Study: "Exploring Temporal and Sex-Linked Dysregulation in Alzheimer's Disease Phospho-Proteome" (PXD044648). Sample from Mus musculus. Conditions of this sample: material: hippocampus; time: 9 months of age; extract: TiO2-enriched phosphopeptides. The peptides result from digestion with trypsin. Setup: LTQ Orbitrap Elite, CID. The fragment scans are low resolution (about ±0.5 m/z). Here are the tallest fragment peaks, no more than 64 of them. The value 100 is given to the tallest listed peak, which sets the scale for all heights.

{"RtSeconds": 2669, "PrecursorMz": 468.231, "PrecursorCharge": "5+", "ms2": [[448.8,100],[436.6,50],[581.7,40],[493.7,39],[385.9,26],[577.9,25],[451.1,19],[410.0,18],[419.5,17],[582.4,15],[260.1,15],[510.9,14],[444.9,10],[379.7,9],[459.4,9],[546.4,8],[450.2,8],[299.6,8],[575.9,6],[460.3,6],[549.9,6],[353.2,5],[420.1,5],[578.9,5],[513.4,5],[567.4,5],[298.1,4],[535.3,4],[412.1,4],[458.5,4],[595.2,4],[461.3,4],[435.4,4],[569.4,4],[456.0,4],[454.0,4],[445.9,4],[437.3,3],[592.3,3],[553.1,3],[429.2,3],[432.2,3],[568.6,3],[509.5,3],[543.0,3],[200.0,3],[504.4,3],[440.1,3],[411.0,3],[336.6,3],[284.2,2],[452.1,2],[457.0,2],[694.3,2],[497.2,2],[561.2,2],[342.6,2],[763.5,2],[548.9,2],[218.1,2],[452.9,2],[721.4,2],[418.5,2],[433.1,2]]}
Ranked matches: {"AKS(ph)PMPKS(ph)PVEEVKPKPEAK": "probable"}
Formula: C97H167N25O35P2S
Bond coverage: 4 of 19
Taxon: Mus musculus
Neutral mass: 2336.119 Da
Peak annotations:
y2: 218.1
y10+++: 385.9
parent-H3PO4^5: 448.8
y12+++: 451.1
b9-H3PO4++: 493.7
b5-H3PO4: 497.2
y10++: 577.9
y15+++: 581.7
b5: 595.2